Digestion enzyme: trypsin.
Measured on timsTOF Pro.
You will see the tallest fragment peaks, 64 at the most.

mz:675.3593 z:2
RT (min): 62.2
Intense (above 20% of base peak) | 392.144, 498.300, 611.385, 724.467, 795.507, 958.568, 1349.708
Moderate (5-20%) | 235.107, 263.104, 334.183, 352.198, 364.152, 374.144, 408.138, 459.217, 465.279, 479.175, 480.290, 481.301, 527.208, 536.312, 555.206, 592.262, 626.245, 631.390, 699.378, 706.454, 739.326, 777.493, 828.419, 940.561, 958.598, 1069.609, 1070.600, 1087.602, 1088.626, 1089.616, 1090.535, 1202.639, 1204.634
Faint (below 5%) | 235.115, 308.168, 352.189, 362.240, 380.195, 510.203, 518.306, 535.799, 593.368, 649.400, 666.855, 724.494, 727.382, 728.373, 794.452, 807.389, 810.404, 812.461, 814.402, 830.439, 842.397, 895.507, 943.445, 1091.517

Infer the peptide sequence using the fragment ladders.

Taking the precursor at m/z 675.3593 with its charge of 2+, we get a neutral mass of 1348.704 Da.

y ions, from the C-terminus, starting at water plus a proton (19.018):
y ion 498.300: +479.282 = unidentified residues
y ion 611.385: +113.085 = L/I
y ion 724.467: +113.082 = L/I
y ion 795.507: +71.040 = A
y ion 958.568: +163.061 = Y
y ion 1087.602: +129.034 = E
y ion 1202.639: +115.037 = D
From the last y ion up to MH+: 147.07 = F

b-ion series, N-terminus onward, starting at 1.007 (a proton):
b2 263.104: +262.097 = a gap that could be D + F, or M + M
b3 392.144: +129.040 = E
b4 555.206: +163.062 = Y
b5 626.245: +71.039 = A
b6 739.326: +113.081 = L/I

Together the steps give FDEYALL{479.282}, with each open stretch written as its mass. L = Leu or Ile.

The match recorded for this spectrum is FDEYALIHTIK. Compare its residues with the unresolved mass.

The gap of 479.282 is HTIK, calculated 479.286.
Whole peptide: calculated 1348.703 Da, measured 1348.704.

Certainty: 99%
Peaks accounted for:
795.507 y7
958.568 y8
498.300 y4
392.144 b3
724.467 y6
611.385 y5
1349.708 precursor
1202.639 y10
706.454 y6-H2O
263.104 b2
777.493 y7-H2O
527.208 a4
739.326 b6
465.279 internal-LIHT
334.183 internal-IHT-H2O
1087.602 y9
555.206 b4
235.107 a2
626.245 b5
479.175 internal-DEYA
940.561 y8-H2O
480.290 y4-H2O
408.138 internal-DEY
364.152 a3
1069.609 y9-H2O
352.198 internal-IHT
535.799 y9-NH3^2
593.368 y5-H2O